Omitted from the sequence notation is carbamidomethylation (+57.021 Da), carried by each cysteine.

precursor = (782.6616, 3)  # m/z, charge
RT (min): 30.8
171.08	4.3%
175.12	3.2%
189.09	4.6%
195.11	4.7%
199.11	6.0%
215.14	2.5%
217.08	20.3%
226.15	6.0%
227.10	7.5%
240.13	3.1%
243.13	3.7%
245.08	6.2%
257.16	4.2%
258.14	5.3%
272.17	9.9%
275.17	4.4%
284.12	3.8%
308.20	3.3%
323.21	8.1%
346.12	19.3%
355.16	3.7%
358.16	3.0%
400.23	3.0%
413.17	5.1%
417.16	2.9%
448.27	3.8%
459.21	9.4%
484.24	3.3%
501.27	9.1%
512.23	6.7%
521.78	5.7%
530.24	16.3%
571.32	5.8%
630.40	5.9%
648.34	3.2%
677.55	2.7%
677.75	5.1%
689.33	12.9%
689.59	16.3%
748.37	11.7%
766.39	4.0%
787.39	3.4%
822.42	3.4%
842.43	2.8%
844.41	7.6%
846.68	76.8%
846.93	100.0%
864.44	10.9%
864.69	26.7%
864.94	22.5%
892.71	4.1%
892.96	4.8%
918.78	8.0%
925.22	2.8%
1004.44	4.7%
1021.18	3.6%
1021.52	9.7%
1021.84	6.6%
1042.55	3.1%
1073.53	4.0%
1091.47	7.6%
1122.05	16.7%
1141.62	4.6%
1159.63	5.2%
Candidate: TGSCCGPTFSSLSCGGGCLQPR 90%
Molecular formula: C92H148N30O34S4 | Error: -1.2 ppm | Matched intensity: 7% | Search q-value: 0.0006 | Order not fixed by the main ion series: T1-L12, G16-C18
Fragment matches: 175.12 = y1 | 257.16 = y4^2+ | 272.17 = y2 | 400.23 = y3 | 787.39 = y7 | 844.41 = y8 | 1004.44 = y9 | 1091.47 = y10

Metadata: The digesting enzyme was trypsin. Precursor fragmentation: HCD.